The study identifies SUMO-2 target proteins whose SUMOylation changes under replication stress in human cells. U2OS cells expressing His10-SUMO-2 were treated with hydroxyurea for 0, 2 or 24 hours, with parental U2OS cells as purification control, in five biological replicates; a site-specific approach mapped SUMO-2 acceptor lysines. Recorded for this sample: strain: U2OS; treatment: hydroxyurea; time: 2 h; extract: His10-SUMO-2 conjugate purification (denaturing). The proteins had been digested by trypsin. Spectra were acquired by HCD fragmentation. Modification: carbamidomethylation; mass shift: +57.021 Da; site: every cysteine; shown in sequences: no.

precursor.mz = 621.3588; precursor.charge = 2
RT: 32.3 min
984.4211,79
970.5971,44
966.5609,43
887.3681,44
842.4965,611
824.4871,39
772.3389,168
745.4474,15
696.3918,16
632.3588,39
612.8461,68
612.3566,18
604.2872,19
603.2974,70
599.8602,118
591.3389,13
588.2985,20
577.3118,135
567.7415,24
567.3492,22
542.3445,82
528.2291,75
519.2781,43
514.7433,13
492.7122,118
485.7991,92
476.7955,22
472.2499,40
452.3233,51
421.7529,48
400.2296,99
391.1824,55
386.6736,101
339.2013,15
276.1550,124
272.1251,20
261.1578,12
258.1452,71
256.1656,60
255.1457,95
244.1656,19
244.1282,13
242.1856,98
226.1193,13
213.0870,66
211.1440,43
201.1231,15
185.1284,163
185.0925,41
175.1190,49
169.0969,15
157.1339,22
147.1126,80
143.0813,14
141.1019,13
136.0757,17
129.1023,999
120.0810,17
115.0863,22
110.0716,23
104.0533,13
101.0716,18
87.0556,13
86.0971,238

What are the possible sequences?
* [Carbamyl]-DIKPIIKDEK (very strong)

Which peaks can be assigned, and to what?
y1 at 147.1126, y2 at 276.1550, y3 at 391.1824, y4 at 519.2781, y5 at 632.3588, y6 at 745.4474, y7 at 842.4965, y7^2 at 421.7529, y8 at 970.5971, y8^2 at 485.7991, y9^2 at 542.3445, b2 at 272.1251, b8 at 966.5609, y1-H2O at 129.1023, y2-H2O at 258.1452, y7-H2O at 824.4871, y8-H2O^2 at 476.7955, a2 at 244.1282, precursor-H2O^2 at 612.3566, precursor-NH3^2 at 612.8461, IKPI internal at 452.3233, PIIKD internal at 567.3492, PIIKDE internal at 696.3918, immonium L/I at 86.0971

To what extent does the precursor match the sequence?
Calculated m/z 621.3586 implies an error of +0.3 ppm.

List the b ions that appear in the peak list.
b2 and b8.

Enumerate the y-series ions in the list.
y1, y2, y3, y4, y5, y6, y7, y8 and y9.